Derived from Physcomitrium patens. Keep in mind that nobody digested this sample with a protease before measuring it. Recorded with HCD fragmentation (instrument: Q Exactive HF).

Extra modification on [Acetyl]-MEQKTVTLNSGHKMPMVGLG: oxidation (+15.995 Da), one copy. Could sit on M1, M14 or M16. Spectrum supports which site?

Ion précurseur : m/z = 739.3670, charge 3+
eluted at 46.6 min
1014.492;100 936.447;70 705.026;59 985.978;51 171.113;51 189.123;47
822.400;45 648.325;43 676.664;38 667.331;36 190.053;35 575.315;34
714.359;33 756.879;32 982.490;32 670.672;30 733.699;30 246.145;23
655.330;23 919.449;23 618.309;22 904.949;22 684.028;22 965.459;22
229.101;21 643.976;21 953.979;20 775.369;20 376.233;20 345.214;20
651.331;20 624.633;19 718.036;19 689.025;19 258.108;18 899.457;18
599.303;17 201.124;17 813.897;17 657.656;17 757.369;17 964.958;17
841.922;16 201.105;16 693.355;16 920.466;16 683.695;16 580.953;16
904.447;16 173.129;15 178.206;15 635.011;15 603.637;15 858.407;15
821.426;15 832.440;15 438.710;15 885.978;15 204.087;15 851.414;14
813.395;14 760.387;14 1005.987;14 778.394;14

Judged by b1 at 190.053, b13++ at 756.879 and b6 at 775.369, the fit is to M1 and not to M14. Looking at b1 at 190.053, b13++ at 756.879 and b14++ at 822.400, the match is with M1, not with M16. Modification site M1, peptide [Acetyl]-M[Oxidation]EQKTVTLNSGHKMPMVGLG.

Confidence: 99%
Assignments:
171.11  y2-H2O
189.12  y2
190.05  b1
246.15  y3
345.21  y4
438.71  b7++
718.04  precursor-CH4SO+++
733.70  precursor-NH3+++
756.88  b13++
775.37  b6
813.40  b14-H2O++
813.90  b14-H2O++ isotope
821.43  y16++
822.40  b14++
832.44  y8
858.41  b7-H2O
936.45  b16++
985.98  b17++
1014.49  b18++